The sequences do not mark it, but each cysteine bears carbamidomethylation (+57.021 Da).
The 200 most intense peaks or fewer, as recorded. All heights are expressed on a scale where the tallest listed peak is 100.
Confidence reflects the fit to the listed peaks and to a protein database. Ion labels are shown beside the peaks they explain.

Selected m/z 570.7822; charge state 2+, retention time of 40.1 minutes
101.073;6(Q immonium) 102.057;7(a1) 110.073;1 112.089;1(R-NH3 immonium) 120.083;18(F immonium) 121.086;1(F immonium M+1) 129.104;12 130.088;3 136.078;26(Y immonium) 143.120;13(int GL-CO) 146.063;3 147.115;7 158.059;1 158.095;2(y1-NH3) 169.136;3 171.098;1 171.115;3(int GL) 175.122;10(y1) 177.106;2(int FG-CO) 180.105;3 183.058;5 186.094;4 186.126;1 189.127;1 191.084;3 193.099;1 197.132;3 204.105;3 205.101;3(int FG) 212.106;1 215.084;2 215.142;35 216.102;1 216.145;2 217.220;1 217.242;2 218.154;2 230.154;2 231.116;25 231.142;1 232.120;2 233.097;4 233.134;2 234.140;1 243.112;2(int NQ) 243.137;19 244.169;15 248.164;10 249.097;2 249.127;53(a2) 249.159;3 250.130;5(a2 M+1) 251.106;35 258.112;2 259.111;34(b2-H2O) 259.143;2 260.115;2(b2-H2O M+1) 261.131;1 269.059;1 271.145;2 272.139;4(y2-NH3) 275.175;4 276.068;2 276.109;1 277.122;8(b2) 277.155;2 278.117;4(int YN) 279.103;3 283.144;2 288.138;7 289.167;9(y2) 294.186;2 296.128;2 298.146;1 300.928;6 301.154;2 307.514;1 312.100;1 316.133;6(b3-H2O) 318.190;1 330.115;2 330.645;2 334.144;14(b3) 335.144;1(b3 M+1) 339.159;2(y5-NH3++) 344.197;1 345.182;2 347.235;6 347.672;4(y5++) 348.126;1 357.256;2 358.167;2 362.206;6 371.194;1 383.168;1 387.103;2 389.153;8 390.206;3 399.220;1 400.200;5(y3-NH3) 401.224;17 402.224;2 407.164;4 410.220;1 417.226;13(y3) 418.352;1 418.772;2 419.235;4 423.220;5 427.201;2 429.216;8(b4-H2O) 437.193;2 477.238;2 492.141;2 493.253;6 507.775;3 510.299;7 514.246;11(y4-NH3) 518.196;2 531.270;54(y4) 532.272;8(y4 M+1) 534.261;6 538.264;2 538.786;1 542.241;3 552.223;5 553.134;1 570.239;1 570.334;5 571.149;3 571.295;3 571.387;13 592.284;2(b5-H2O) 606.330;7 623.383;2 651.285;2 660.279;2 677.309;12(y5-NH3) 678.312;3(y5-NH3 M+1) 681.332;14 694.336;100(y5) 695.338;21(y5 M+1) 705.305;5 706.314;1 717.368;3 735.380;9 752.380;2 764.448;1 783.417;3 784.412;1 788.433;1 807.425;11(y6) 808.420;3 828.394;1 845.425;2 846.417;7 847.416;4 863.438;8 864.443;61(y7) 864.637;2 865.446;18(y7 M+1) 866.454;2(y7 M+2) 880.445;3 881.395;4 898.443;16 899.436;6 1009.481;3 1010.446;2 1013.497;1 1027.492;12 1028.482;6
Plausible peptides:
#1 EFGLYNQNR - 99%
Calculated mass: 1139.5360 Da; Precursor mass error: +12.2 ppm; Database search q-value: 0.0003; Source protein: Ribonucleoside-diphosphate reductase (nrdE, A0AAW9JVT6); Taxon: Carnobacterium maltaromaticum; Measured neutral mass: 1139.550 Da; Stretches of unproven order: E1-F2
Likely co-fragmented peptide: IEDCLYVTK [z=2] - 147.12 y1 | 243.14 b2 | 248.16 y2 | 347.24 y3 | 358.17 b3 | 510.30 y4 | 518.20 b4 | 623.38 y5 | 783.42 y6 | 898.44 y7 | 1027.49 y8

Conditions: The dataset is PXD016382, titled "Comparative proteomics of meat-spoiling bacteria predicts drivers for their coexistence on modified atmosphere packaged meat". Proteolytic enzyme: trypsin. Fragmentation: HCD; instrument: Q Exactive HF-X.